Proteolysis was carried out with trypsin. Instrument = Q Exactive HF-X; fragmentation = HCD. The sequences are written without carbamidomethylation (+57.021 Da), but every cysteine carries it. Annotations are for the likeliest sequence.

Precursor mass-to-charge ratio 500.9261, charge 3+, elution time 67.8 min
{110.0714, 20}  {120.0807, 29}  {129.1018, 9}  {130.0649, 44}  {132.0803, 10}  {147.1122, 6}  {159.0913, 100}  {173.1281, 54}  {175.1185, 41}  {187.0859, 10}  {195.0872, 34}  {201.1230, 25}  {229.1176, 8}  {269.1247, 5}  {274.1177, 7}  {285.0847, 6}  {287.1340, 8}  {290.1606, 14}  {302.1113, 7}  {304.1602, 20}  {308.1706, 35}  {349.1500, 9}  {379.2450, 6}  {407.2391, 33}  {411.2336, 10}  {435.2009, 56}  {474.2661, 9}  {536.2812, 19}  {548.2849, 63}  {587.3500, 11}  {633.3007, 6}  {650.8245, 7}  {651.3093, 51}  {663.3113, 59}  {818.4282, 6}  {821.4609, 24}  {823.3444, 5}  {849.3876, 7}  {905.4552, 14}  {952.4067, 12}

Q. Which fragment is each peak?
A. 175.1185: y1; 304.1602: y2; 474.2661: y4; 587.3500: y5; 821.4609: y7; 411.2336: y7^2; 650.8245: y11^2; 201.1230: b2; 287.1340: y2-NH3; 173.1281: a2; 349.1500: internal FSN; 110.0714: imm. H; 120.0807: imm. F

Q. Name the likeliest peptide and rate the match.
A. TVFSNMPHLGLER, 0.99
Probably mixed in: HGIVEDWDLMER (3+), giving 195.0872: b2; 308.1706: b3; 407.2391: b4; 435.2009: y3; 536.2812: b5; 548.2849: y4; 651.3093: b6; 663.3113: y5; 849.3876: y6